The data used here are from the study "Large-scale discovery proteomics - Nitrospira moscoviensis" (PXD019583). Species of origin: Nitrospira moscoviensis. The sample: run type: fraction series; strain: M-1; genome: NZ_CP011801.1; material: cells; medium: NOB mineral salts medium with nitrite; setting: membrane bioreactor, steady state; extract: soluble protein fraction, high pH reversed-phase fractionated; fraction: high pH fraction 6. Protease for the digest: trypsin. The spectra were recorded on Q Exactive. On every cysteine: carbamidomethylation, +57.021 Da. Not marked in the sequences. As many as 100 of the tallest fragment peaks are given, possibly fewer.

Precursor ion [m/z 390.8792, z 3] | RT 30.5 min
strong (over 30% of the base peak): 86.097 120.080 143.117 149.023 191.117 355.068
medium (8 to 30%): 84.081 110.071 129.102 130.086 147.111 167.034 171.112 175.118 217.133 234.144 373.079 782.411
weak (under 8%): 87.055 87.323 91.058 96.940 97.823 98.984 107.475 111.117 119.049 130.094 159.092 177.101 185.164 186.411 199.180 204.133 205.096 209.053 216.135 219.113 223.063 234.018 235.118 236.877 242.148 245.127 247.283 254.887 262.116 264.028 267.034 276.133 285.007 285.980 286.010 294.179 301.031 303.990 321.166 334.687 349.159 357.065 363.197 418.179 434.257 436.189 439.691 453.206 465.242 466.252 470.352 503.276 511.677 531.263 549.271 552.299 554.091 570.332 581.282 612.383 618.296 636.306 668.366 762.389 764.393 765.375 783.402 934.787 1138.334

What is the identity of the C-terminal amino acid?
K = lysine.

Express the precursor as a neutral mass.
Taking the proton mass 1.00728 off the m/z and then multiplying by 3 gives 1169.616 Da.

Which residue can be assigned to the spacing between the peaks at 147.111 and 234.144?
For a gap of 87.033, the match is serine (S), with residue mass 87.032.

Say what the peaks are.
- a2, 143.117
- imm(L/I), 86.097
- imm(F), 120.080
- internal AF-CO, 191.117
- imm(K-NH3), 84.081
- b2, 171.112
- y1-H2O, 129.102
- imm(H), 110.071
- y8, 782.411
- y1, 147.111
- y1-NH3, 130.086
- y2, 234.144
- y4, 434.257
- internal AF, 219.113
- internal GGPH, 349.159
- y6^2, 334.687
- y8-H2O, 764.393
- y2-H2O, 216.135
- internal FG, 205.096
- y9^2, 465.242
- y7^2, 363.197
- internal AFG, 276.133
- y8-NH3, 765.375
- internal PH, 235.118
- y6, 668.366
- b3, 242.148
- internal FG-CO, 177.101
- internal FGG, 262.116

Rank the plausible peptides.
GIAFGGPHSISK (99%)

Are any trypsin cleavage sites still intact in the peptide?
Missed sites: 0.

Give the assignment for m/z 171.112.
Assignment for m/z 171.112: b2, i.e. the first 2 residues (GI), charge 1+.